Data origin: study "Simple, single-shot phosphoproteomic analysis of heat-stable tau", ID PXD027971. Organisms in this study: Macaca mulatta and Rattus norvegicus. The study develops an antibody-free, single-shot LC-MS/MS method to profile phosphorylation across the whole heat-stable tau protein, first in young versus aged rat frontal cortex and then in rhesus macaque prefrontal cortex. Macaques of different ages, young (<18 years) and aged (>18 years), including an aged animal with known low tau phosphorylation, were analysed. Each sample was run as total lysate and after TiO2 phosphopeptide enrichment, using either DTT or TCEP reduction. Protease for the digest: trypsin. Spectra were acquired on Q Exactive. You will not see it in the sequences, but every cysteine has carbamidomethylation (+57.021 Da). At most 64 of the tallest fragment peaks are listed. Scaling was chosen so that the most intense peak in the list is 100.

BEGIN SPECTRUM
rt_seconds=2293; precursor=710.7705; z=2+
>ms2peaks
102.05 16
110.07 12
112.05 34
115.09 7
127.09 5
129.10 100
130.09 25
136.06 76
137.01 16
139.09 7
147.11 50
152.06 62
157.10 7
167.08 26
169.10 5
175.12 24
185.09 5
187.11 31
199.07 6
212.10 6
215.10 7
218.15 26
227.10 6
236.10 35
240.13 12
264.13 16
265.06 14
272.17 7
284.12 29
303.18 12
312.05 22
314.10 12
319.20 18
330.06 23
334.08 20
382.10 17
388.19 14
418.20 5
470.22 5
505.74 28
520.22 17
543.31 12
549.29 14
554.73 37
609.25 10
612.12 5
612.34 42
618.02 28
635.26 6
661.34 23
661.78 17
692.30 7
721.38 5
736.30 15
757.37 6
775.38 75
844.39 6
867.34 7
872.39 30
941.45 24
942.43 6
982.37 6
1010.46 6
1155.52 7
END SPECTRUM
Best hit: DVS(+79.97)PS(+79.97)PETETAK (confident, 99%)
Modifications: phosphorylation on S3 and phosphorylation on S5; Elemental formula: C52H87N13O29P2; Theoretical neutral mass: 1419.5208 Da; Error: +4.0 ppm; Matched intensity: 42%; Source protein: Microtubule-associated protein 4 (Map4, Q5M7W5); Location: 518-529; Species: Rattus norvegicus; Measured neutral mass: 1419.526 Da; Residues whose order the peaks leave open: D1-V2, P4-S5, P6-E7, T8-E9
Ions assigned:
102.05 → immonium E
129.10 → y1-18
130.09 → y1-17
147.11 → y1
187.11 → a2
215.10 → b2
218.15 → y2
284.12 → b3-98
319.20 → y3
382.10 → b3
388.19 → y7(2+)
520.22 → y9(2+)
549.29 → y5
554.73 → y10-98(2+)
661.78 → precursor-98(2+)
757.37 → y7-18
775.38 → y7
844.39 → y8-98
941.45 → y9-98